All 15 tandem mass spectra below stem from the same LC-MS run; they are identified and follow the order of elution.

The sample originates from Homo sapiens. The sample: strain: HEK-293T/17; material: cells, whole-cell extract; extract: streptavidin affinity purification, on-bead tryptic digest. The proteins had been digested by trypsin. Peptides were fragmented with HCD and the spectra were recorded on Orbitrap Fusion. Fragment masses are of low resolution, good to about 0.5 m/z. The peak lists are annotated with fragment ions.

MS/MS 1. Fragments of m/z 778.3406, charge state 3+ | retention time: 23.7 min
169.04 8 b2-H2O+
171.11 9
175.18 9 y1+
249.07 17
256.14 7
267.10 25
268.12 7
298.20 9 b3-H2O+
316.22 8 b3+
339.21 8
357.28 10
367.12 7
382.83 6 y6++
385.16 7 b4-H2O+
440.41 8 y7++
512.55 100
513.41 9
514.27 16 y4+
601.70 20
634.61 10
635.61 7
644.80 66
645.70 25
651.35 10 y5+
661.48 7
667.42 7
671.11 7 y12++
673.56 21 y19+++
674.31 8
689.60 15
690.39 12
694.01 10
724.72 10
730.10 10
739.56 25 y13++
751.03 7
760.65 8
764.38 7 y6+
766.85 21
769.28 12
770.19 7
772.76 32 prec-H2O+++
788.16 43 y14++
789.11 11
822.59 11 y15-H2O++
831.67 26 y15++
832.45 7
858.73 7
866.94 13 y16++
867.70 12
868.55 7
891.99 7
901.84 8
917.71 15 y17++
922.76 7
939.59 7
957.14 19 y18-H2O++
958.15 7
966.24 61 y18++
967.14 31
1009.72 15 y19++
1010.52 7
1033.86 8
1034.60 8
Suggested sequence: EGESPTASPHSSATDDLHHSDR - very strong, 99%
PTMs: none
Chemical formula: C93H141N31O40

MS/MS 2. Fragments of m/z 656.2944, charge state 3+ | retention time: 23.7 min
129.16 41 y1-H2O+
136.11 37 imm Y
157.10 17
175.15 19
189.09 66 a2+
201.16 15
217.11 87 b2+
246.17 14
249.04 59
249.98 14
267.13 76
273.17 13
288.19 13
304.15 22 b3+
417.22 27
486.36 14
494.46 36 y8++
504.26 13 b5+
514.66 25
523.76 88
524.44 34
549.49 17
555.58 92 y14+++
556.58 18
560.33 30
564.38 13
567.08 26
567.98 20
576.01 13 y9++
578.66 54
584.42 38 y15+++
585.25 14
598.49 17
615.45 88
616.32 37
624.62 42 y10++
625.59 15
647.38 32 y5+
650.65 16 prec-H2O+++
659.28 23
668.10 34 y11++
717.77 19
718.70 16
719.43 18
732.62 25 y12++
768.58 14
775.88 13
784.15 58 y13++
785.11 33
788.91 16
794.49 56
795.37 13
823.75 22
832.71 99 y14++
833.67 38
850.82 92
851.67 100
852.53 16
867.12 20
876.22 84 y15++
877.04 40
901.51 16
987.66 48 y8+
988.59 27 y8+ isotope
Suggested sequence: SESPCESPYPNEKDKEK - strong, 90%

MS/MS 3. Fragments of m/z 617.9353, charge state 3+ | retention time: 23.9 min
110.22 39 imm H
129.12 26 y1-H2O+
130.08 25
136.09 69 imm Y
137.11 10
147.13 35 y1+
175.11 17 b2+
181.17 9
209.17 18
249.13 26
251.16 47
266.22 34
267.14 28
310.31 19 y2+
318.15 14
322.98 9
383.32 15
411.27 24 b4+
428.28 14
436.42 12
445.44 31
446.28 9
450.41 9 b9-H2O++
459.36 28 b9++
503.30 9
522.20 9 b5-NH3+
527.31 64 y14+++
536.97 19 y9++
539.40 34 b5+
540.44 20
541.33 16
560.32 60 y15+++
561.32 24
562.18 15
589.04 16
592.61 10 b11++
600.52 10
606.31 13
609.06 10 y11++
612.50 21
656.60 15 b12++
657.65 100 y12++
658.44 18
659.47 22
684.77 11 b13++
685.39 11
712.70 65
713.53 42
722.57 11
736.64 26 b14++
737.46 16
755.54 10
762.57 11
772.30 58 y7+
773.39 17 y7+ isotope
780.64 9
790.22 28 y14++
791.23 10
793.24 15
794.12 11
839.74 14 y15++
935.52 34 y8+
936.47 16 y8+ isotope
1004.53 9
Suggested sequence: SSVHQPGSHYCQGCAYK - strong, 90%

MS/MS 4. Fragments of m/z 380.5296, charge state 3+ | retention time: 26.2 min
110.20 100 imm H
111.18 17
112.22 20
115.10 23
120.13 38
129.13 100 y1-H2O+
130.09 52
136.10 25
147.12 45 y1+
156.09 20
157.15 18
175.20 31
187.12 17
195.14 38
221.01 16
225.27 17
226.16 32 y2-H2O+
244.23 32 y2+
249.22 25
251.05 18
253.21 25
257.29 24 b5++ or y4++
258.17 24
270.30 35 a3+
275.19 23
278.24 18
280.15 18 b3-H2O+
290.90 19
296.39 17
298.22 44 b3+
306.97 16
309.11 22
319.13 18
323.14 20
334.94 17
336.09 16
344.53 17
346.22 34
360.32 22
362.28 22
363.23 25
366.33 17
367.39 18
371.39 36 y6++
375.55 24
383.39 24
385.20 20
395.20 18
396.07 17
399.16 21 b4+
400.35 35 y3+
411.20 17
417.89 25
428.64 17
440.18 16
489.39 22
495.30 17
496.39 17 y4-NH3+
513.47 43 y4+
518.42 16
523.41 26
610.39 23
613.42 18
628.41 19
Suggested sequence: CGHTNNLRPK - strong, 90%

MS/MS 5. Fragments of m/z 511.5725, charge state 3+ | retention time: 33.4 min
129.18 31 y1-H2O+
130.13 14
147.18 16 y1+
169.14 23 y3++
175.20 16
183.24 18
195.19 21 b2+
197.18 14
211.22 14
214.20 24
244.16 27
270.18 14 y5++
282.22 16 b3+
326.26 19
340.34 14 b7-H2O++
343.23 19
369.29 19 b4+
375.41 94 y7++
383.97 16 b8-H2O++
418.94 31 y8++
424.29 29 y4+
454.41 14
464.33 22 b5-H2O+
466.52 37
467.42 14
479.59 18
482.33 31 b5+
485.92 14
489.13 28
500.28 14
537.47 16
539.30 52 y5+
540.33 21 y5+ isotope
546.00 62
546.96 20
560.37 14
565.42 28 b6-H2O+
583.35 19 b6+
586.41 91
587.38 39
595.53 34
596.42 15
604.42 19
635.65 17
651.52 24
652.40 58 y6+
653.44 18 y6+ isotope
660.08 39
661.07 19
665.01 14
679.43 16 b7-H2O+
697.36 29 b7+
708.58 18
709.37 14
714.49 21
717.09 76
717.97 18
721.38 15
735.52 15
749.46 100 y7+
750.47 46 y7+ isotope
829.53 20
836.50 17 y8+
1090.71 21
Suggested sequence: GHSSLTNSPLDSSCK - strong, 90%

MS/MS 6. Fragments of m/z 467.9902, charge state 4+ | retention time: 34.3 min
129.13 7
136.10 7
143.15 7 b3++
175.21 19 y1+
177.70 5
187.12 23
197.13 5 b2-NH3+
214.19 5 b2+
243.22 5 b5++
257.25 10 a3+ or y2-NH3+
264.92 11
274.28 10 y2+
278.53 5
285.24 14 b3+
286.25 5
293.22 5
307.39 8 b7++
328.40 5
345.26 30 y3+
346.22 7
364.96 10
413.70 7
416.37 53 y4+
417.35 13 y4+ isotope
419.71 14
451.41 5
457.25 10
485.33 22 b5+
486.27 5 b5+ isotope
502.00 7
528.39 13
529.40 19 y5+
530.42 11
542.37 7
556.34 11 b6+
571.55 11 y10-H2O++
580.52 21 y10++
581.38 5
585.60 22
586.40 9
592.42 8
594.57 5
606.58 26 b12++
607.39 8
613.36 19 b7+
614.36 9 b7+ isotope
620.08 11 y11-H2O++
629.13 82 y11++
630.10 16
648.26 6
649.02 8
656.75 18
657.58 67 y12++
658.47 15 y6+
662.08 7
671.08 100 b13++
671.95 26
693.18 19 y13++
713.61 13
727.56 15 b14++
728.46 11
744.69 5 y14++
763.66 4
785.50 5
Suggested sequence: GRAPCAGPSREEELAAVR - strong, 90%

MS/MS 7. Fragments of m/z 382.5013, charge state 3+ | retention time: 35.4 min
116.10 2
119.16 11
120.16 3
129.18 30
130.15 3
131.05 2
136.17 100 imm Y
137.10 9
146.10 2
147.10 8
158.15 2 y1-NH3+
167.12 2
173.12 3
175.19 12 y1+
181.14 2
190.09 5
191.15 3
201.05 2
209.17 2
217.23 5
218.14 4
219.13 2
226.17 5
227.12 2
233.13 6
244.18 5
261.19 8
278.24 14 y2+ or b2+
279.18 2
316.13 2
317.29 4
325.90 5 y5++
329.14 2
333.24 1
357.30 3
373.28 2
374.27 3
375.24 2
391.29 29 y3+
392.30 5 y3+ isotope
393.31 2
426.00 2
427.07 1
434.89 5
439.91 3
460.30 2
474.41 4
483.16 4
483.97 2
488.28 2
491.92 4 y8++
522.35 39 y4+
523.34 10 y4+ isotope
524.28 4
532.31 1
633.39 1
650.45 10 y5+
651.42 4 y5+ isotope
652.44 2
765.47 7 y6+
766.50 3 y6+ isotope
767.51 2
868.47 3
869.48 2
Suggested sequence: YNCDKMICR - strong, 90%

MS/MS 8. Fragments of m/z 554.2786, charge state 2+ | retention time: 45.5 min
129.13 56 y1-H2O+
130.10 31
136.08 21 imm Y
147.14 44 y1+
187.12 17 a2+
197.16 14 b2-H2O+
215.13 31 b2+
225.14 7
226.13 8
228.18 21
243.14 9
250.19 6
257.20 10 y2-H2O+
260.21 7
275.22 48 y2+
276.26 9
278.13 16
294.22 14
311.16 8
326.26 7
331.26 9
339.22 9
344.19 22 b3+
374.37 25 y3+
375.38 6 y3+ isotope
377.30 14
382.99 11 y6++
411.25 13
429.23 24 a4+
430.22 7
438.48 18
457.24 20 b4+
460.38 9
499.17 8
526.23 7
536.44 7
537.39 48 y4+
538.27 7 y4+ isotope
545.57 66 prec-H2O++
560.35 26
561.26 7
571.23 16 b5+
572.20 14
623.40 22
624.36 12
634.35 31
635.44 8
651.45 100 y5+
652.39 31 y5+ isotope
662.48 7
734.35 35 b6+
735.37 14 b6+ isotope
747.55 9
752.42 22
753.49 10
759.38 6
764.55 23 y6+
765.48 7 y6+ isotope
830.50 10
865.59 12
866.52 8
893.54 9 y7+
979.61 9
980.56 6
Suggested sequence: [-17.0265]-QCEINYVKK - strong, 90%

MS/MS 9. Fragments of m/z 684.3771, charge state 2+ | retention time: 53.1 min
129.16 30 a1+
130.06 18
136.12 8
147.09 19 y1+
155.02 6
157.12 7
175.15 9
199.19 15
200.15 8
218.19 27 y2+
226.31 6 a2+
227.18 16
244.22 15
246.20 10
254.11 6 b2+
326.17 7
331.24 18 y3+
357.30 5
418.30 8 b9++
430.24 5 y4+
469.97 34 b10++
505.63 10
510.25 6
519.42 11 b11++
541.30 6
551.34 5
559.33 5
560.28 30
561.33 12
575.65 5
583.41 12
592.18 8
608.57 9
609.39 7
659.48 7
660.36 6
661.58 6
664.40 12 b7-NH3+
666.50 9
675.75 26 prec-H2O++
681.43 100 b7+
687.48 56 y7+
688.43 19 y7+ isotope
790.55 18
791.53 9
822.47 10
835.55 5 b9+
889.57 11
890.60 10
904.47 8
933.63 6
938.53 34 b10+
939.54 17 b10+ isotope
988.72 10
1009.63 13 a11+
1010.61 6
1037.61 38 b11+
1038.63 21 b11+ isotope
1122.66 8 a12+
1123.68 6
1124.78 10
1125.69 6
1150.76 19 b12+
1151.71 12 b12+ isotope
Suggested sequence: RPGAALDPGCVLAK - strong, 90%

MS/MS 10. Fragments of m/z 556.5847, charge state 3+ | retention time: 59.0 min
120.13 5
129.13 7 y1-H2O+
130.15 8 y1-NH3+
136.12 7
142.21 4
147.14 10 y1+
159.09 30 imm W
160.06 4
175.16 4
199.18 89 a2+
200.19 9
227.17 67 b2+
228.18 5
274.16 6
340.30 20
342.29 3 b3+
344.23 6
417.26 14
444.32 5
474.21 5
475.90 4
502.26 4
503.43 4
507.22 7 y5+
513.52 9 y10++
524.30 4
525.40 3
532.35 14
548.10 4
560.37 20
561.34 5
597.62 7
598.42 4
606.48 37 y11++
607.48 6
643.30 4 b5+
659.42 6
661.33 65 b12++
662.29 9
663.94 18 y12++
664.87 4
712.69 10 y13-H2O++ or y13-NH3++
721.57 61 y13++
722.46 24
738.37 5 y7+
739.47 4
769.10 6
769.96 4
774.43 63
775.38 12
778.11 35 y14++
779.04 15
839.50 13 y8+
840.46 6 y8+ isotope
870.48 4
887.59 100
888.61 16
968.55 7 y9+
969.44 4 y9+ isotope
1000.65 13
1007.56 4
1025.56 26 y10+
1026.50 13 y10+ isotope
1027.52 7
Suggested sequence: ILDDWGETCKGCAEK - strong, 90%

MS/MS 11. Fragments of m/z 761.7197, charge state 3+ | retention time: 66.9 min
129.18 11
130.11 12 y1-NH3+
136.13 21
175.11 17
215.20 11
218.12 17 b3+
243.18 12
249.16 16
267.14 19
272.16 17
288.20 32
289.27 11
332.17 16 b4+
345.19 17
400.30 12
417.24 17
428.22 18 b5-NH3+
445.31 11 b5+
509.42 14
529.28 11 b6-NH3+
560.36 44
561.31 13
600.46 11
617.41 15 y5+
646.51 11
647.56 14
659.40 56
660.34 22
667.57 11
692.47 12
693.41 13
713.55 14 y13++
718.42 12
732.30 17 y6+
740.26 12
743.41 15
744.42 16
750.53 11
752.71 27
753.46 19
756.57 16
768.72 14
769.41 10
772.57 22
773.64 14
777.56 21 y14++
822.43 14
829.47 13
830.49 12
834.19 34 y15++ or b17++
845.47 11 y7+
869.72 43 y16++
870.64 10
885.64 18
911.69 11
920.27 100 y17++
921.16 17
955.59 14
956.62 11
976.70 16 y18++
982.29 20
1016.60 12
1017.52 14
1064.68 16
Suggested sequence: GGCNITAIQDVTGAHIDVDKQK - strong, 90%

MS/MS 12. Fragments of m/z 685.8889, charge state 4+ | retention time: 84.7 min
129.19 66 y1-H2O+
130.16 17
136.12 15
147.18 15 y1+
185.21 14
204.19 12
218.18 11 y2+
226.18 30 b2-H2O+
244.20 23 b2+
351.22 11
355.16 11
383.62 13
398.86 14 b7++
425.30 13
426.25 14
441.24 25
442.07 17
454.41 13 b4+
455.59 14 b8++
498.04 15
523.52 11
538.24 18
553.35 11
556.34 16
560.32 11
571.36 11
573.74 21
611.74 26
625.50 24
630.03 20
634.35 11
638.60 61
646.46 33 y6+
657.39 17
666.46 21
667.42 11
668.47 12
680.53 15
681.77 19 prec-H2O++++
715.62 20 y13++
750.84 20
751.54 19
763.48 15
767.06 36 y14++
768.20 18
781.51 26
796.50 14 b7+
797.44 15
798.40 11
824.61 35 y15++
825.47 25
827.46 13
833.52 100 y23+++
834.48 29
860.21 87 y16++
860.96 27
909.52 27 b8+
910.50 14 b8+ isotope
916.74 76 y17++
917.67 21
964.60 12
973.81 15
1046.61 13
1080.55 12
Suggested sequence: DKPLKDVIIADCGKIEVEKPFAIAK - strong, 90%

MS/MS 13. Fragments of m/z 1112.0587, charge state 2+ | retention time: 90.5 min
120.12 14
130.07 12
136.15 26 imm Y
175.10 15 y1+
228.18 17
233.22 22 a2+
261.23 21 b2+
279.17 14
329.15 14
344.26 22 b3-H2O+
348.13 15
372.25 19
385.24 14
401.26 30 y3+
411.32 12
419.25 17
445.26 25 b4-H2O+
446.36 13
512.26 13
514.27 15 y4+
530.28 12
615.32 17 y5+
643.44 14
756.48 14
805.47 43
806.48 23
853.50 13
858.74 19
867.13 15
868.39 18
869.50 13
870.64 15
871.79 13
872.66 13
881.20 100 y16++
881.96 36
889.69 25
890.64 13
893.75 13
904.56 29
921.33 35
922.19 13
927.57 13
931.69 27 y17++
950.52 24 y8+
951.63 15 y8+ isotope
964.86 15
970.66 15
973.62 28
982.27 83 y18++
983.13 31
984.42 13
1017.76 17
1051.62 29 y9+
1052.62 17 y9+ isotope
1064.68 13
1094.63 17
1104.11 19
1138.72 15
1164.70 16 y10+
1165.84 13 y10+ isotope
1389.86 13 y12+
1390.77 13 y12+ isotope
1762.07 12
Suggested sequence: FLTTPGCNPQLTYTATLPER - strong, 90%

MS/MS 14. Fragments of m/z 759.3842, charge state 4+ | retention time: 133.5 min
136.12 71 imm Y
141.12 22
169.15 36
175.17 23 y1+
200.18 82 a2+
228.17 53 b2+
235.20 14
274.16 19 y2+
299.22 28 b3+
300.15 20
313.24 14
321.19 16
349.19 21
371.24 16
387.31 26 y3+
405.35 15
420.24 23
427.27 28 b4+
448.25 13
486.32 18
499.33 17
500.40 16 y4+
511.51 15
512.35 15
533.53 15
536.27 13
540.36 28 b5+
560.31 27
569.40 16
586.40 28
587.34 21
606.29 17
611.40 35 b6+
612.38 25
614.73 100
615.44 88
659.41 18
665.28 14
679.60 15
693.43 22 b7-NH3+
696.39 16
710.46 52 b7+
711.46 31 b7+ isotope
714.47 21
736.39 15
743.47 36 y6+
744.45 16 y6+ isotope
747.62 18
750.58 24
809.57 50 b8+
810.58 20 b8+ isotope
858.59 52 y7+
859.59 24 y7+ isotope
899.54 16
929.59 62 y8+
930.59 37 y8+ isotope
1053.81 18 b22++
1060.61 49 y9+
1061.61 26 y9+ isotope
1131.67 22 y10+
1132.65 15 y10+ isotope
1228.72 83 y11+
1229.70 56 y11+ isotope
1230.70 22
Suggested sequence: NIAQIAVVMGSCTAGGAYVPAMADENIIVR - strong, 90%

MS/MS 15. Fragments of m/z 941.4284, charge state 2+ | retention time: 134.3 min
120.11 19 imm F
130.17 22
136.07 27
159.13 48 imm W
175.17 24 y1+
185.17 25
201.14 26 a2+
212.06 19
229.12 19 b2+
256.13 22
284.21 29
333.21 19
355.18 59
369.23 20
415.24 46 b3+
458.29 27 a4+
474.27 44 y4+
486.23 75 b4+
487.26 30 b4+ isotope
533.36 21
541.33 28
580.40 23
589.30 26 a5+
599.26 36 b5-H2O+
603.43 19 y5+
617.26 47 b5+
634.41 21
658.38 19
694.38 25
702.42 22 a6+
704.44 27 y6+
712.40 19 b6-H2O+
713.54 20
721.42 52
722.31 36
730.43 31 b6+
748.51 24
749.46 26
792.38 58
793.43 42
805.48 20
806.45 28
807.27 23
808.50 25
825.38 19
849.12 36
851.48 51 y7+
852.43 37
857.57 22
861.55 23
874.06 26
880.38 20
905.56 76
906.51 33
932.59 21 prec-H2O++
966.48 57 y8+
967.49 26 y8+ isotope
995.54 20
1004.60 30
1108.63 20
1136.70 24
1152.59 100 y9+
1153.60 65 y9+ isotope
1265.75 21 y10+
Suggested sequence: MPWAMIWDFTEPVCR - strong, 90%